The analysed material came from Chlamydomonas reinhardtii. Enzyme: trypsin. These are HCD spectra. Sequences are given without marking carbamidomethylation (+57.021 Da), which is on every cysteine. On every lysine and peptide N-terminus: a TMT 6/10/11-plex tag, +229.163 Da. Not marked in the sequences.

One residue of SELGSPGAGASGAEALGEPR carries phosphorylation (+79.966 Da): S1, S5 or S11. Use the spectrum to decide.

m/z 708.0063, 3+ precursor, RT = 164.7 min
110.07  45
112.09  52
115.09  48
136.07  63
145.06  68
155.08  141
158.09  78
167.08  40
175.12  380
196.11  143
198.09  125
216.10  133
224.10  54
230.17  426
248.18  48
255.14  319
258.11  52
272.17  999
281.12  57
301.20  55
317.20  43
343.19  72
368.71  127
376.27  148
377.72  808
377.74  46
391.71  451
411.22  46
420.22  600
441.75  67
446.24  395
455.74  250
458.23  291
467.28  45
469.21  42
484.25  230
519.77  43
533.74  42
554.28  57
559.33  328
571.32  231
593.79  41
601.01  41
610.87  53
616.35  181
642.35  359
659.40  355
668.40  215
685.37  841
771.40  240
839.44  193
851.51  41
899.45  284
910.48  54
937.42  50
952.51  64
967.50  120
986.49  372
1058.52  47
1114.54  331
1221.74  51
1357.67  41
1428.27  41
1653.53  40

There is a fit between b2 at 446.24, b3 at 559.33 and b4 at 616.35 and S5, and none between b2 at 446.24, b3 at 559.33 and b4 at 616.35 and S1. S5, not S11, is consistent with b7 at 937.42, y10 at 986.49 and y12 at 1114.54. It sits on S5: SELGS[Phospho]PGAGASGAEALGEPR.

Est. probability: 99%
Identified fragments: 112.09 [immonium R-17], 145.06 [int. SG], 155.08 [int. PG], 158.09 [y1-17], 175.12 [y1], 198.09 [int. GAS-18], 216.10 [int. GAS], 230.17 [cleaved tag], 255.14 [y2-17], 258.11 [int. GAE], 272.17 [y2], 317.20 [b1], 446.24 [b2], 458.23 [y4], 559.33 [b3], 571.32 [y5], 616.35 [b4], 642.35 [y6], 685.37 [b5-98], 771.40 [y7], 839.44 [b7-98], 899.45 [y9], 910.48 [b8-98], 937.42 [b7], 967.50 [b9-98], 986.49 [y10], 1114.54 [y12]